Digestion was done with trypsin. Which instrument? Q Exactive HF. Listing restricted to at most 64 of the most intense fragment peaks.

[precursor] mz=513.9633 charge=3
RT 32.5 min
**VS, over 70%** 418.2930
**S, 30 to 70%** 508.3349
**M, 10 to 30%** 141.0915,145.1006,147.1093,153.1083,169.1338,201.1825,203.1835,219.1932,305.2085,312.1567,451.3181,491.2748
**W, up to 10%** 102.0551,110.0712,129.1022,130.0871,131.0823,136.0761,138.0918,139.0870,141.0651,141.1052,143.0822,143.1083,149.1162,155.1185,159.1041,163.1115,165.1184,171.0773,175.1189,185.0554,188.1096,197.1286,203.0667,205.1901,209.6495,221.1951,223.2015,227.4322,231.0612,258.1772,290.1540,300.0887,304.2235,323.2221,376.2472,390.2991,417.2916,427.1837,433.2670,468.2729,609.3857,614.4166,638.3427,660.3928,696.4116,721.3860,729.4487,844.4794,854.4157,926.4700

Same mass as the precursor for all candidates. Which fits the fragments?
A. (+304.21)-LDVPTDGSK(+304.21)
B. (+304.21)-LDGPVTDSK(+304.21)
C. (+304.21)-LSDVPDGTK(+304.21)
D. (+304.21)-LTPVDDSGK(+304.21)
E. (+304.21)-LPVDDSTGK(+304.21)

Pick E, (+304.21)-LPVDDSTGK(+304.21). Totals of matched b and y ions: 3 for A, 2 for B, 3 for C, 3 for D and 9 for E.

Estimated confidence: 0.99
Ions assigned:
* 312.1567 = int. PVD
* 390.2991 = a1
* 418.2930 = b1
* 427.1837 = int. PVDD
* 451.3181 = y1
* 508.3349 = y2
* 609.3857 = y3
* 614.4166 = b3
* 696.4116 = y4
* 729.4487 = b4
* 844.4794 = b5
* 926.4700 = y6